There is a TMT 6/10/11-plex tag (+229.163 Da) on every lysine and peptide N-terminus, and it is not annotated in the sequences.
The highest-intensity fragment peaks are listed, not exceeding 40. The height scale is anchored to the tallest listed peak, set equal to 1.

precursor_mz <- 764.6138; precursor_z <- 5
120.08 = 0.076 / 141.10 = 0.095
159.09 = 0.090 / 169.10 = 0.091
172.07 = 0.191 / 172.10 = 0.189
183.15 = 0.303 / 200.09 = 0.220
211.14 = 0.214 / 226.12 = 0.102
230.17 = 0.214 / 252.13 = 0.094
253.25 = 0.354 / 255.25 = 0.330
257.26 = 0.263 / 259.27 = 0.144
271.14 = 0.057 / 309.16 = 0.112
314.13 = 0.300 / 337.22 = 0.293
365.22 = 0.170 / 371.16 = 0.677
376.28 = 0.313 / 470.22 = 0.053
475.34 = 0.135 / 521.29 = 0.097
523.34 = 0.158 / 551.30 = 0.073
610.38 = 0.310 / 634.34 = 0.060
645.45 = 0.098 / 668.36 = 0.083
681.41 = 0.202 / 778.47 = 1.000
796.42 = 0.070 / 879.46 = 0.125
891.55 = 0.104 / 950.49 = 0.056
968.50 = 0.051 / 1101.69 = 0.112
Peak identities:
y1 376.28
y2 475.34
y4 645.45
b3 521.29
b4 668.36
b5 796.42
b7 968.50
b6-H2O 879.46
b7-H2O 950.49
imm(F) 120.08
whole tag 230.17
Likeliest peptide: SFGFQTAVEMAQQAISAAHVEAESAVNGIGLVK [possible]
Precursor neutral mass: 3818.033 Da

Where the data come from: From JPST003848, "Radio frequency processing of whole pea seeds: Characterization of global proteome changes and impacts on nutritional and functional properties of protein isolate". The specimen is from Lathyrus oleraceus subsp. oleraceus. Sample conditions: material: seed protein isolate. The peptides result from digestion with trypsin. Spectra from Q Exactive.